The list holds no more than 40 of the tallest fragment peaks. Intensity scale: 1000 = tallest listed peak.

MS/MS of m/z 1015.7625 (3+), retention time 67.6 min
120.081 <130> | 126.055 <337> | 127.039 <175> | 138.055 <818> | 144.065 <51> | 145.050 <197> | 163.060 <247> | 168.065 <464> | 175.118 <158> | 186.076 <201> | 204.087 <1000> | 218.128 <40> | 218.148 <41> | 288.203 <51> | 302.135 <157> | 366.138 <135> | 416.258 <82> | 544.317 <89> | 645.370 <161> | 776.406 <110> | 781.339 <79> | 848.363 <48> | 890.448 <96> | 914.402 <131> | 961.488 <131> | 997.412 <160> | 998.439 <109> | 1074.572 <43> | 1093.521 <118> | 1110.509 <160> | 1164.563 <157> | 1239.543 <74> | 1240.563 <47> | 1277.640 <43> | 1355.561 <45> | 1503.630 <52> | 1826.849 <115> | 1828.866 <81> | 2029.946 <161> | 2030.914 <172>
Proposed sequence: GTFTDC(cam)ALAN(HexNAc2Hex5)MTQQIR as its M+2 isotope (confidence 90%)
PTMs: carbamidomethylation on C6 and an N-glycan of composition HexNAc2Hex5 on N10
Calculated mass: 3042.2680 Da
Bonds covered: 9 of 15
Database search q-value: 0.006
Species: Mus musculus
Precursor neutral mass: 3044.266 Da (M+2 peak)
Stretches of unproven order: G1-A7
Fragment assignments: HexNAc oxonium (204.09) | HexNAc fragment oxonium (138.06) | HexNAc-2H2O oxonium (168.07) | HexNAc-H2O oxonium (186.08) | Y1 (2029.95) | y5 (645.37) | y1 (175.12) | HexHexNAc oxonium (366.14) | y8 (961.49) | immonium F (120.08) | Y0 (1826.85) | y6 (776.41) | y7 (890.45) | y4 (544.32) | y3 (416.26) | y2 (288.20) | HexNAc fragment oxonium (144.07) | b8-H2O (848.36) | y9 (1074.57)

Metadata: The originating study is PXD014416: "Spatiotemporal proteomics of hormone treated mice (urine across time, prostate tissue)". Sample origin: Mus musculus. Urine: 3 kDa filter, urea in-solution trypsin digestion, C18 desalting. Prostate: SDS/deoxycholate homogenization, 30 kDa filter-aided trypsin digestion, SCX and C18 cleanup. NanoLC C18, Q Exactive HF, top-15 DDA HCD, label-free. The sample: material: prostate; treatment: untreated; time: 8 weeks. The digesting enzyme was trypsin. Ions fragmented via HCD.